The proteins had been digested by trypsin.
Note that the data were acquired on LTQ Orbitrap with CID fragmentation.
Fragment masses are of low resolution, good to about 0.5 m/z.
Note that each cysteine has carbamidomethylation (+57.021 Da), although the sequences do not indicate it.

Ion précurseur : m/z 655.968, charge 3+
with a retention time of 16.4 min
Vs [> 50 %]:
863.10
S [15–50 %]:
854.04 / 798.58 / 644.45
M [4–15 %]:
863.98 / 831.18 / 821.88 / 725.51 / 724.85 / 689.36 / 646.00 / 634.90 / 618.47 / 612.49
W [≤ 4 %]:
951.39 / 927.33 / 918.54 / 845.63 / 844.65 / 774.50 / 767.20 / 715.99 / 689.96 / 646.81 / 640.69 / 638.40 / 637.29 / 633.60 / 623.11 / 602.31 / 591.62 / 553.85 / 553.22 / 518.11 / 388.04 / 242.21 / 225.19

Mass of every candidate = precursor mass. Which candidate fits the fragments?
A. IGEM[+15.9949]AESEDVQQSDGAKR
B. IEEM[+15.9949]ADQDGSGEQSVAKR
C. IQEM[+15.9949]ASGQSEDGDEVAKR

Candidate C.

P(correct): 0.99
Labelled peaks: y16++ (863.10); y16-H2O++ (854.04); y15++ (798.58); y17-H2O+++ (612.49); y14++ (724.85); y17+++ (618.47); y13++ (689.36); y12++ (646.00); b2+ (242.21); b2-NH3+ (225.19)